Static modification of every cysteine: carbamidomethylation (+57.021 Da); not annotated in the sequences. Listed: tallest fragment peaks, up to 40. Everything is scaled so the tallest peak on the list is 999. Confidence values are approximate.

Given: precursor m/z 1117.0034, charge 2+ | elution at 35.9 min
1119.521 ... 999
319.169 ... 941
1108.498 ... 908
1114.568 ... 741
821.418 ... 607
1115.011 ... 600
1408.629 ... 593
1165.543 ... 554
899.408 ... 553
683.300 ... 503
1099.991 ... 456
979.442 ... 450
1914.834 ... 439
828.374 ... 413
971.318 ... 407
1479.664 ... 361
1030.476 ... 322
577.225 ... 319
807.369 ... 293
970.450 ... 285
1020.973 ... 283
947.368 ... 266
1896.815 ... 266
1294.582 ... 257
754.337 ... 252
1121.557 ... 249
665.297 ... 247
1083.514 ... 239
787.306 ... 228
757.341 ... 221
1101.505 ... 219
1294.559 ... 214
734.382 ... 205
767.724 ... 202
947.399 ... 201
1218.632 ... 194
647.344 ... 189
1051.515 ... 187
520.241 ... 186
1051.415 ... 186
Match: SSTPFYAANENTESSNTIGSR
Match confidence: near certain
PTMs: none
Elemental formula: C92H141N27O38
Calculated mass: 2231.9931 Da
Error: -0.4 ppm
Backbone bonds with an ion: 12 of 20
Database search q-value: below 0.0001
Residues whose order the peaks leave open: S1-T3, P4-F5, T12-E13, N16-I18, G19-R21
Peaks accounted for:
* 319.169 = y3+
* 520.241 = b5+
* 647.344 = y6+
* 665.297 = b6-H2O+
* 683.300 = b6+
* 734.382 = y7+
* 754.337 = b7+
* 807.369 = b8-H2O+
* 821.418 = y8+
* 970.450 = y18-H2O++
* 979.442 = y18++
* 1020.973 = y19-H2O++
* 1051.515 = y10+
* 1108.498 = precursor-NH3++
* 1165.543 = y11+
* 1294.582 = y12+
* 1408.629 = y13+
* 1479.664 = y14+
* 1896.815 = b18-H2O+
* 1914.834 = b18+

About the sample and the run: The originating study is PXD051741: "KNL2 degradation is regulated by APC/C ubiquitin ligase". The sample comes from Arabidopsis thaliana. Sample conditions: extract: IgG bead affinity purification, in-gel tryptic digest. enzyme=trypsin. Source instrument: maXis.